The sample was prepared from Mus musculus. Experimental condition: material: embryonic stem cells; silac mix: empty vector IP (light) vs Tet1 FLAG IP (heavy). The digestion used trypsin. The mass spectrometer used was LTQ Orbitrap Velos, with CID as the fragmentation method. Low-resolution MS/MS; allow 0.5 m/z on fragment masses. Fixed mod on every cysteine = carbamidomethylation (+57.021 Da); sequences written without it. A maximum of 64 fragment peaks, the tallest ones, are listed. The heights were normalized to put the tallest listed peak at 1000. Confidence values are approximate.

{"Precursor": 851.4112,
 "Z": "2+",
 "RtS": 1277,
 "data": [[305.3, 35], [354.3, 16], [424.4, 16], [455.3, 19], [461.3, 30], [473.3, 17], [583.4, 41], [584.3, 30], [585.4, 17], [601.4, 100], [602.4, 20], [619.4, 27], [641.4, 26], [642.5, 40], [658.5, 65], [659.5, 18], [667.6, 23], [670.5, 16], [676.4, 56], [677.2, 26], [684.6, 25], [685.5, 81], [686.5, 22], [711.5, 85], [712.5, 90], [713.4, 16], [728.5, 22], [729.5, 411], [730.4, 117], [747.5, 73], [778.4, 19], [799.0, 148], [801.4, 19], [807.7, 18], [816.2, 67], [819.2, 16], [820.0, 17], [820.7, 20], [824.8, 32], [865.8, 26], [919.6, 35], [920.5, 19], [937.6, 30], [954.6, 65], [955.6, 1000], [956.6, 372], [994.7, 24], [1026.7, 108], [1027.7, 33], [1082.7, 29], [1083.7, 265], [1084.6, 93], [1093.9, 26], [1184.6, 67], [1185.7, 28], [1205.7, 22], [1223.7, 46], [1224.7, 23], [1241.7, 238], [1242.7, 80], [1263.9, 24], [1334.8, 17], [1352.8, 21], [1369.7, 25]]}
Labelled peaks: y6 at 642.5, y7 +S at 729.5, y9 +PE at 955.6, y10 +A at 1026.7, y11 +G at 1083.7, y12 +T at 1184.6, y13 +G at 1241.7, y14 +Q at 1369.7, y14(2+) at 685.5, y17(2+) +GGF at 816.2, b5 at 461.3, b7 +GT at 619.4, b8 +G at 676.4, b9 +A at 747.5, y7-H2O at 711.5, y7-NH3 at 712.5, y9-H2O at 937.6, y13-H2O at 1223.7, y14-NH3 at 1352.8, b7-H2O at 601.4, b8-H2O at 658.5, a4 at 305.3, y7-NH3+i at 713.4, y9+i at 956.6, y10+i at 1027.7, y11+i at 1084.6, y12+i at 1185.7, y13+i at 1242.7
Hits:
1. AGGFQGTGAPESGSETLK(+8) | firm, 99%
Mods: a heavy SILAC label on K18
Chemical formula: C65[13C]6H112N18[15N]2O28
Calculated monoisotopic mass: 1700.8097 Da
Error: -1.1 ppm
Explained intensity: 77%
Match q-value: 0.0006